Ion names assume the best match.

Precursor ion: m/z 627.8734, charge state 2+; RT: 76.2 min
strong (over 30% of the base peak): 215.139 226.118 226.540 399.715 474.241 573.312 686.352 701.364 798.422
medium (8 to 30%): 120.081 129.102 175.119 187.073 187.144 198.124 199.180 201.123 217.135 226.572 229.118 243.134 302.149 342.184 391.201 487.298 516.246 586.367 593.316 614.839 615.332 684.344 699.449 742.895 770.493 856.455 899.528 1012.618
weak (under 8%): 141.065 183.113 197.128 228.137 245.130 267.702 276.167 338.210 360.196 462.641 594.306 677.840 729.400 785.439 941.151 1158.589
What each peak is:
175.12 → y_1
487.30 → y_4
586.37 → y_5
699.45 → y_6
770.49 → y_7
899.53 → y_8
1012.62 → y_9
243.13 → b_2
338.21 → b_3-H2O
215.14 → a_2
Proposed peptide: ELLEAIVIQAR
Probability: 0.99
Other possibilities: none in contention
Monoisotopic mass: 1253.7343 Da; Matched intensity: 17%; Backbone bonds with an ion: 7 of 10; Residues the ladder does not order: E1-L2, I8-A10

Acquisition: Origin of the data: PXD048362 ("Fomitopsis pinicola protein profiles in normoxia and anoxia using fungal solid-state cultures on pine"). Sample species: Fomitopsis pinicola. enzyme=trypsin. For these measurements the instrument was Orbitrap Exploris 480.